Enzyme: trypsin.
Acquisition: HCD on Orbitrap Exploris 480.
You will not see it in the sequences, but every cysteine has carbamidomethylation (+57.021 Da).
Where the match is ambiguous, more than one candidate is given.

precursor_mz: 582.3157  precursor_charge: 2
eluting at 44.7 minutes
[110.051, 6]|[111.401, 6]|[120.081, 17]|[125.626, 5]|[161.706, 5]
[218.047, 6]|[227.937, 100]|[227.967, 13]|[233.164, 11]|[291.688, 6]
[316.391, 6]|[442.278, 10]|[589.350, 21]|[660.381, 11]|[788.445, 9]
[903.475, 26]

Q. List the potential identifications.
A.
1) IFDQAFGLPR [99%]

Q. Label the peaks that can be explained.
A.
120.081,immonium F
233.164,a2
442.278,y4
589.350,y5
660.381,y6
788.445,y7
903.475,y8